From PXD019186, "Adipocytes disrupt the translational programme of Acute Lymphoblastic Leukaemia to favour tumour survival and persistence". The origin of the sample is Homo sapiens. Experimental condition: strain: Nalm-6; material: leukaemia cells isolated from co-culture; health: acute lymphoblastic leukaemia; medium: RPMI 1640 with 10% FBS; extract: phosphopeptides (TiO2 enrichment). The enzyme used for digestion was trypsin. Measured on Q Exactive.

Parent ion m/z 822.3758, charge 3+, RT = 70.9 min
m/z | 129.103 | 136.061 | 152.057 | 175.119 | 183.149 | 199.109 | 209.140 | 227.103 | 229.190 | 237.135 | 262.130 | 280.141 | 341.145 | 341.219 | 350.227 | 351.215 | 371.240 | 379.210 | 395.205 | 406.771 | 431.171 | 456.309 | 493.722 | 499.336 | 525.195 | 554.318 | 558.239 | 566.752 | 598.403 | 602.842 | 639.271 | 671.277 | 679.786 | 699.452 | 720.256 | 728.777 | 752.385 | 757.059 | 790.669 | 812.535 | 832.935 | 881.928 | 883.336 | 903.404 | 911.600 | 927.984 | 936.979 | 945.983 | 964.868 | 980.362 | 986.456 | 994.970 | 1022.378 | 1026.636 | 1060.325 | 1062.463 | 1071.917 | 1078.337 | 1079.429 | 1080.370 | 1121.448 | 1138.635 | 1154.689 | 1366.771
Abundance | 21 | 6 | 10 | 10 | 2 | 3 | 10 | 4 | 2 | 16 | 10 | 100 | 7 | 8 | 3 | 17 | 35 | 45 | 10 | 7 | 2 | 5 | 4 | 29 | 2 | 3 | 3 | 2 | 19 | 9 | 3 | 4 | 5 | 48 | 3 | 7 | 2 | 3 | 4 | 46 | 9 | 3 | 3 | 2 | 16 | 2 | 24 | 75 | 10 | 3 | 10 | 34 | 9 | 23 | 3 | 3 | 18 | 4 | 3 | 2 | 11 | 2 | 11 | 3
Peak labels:
175.119 → y1 +R
371.240 → y3 +PV
499.336 → y4 +K
598.403 → y5 +V
699.452 → y6 +T
350.227 → y6++
812.535 → y7 +L
406.771 → y7++
911.600 → y8 +V
456.309 → y8++
1026.636 → y9 +D
1154.689 → y10 +Q
280.141 → b3 +AAH
379.210 → b4 +V
720.256 → b12++
341.219 → y6-H2O++
1366.771 → y12-H3PO4
881.928 → y15-H3PO4++
994.970 → y17-H3PO4++
262.130 → b3-H2O
903.404 → b9-H3PO4
728.777 → b13-H3PO4++
351.215 → a4
199.109 → int. PE-CO
209.140 → int. HV-CO
227.103 → int. PE
237.135 → int. HV
341.145 → int. PEN
Top candidate: AAHVPENS(+79.97)DT(+79.97)EQDVLTVKPVR
Chance of being right: 0.99
Formula: C98H163N29O41P2
Calculated mass: 2464.1036 Da
Share of listed intensity explained: 64%
Cleavages seen: 11 of 20
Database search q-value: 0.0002
Source protein: Zinc finger protein 106 (ZNF106, Q9H2Y7)
Position in protein: 1363-1383
Observed mass: 2464.106 Da